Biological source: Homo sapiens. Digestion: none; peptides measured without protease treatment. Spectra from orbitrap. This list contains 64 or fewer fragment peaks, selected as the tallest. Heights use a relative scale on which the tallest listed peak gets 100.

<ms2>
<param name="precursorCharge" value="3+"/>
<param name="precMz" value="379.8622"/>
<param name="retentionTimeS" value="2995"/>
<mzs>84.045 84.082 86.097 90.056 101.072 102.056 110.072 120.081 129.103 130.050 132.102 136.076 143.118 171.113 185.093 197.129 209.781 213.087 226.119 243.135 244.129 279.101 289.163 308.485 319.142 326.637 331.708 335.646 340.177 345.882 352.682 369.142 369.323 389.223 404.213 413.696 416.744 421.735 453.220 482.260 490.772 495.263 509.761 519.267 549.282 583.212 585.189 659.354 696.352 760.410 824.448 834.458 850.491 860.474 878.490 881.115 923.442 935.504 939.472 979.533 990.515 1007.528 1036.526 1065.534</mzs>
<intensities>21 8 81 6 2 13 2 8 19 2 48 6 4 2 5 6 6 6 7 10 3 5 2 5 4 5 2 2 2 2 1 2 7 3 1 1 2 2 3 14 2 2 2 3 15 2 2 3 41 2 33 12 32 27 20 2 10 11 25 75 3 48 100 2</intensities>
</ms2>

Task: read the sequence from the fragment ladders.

Precursor (3+) at m/z 379.8622: neutral mass 1136.565 Da.

y ladder, starting at 19.018 for water plus a proton, read from the C-terminus:
y1 132.102: +113.084 = L/I
y(n) 549.282: +417.180 = residues not identified by this step
y(n) 696.352: +147.070 = F
y(n) 824.448: +128.096 = K
y(n) 939.472: +115.024 = D
y(n) 1036.526: +97.054 = P
Final y -> MH+: 101.05 = T

These steps get as far as TPDKF{417.180}L, leaving the gaps open. L = Leu or Ile.

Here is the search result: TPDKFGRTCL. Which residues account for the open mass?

417.180 Da is GRTC, whose residues add up to 417.179.
Peptide mass: 1136.565 Da (calculated).

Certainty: secure, 99%
Fragment assignments: y9 1036.526, Imm-L/I 86.097, y1 132.102, y6 696.352, y7 824.448, y8 939.472, y5 549.282, Imm-F 120.081, Imm-K-NH3 84.082, internal PD 213.087, internal PD-CO 185.093, internal DK 244.129, a2 171.113, y9-H2O^2 509.761, y7-NH3^2 404.213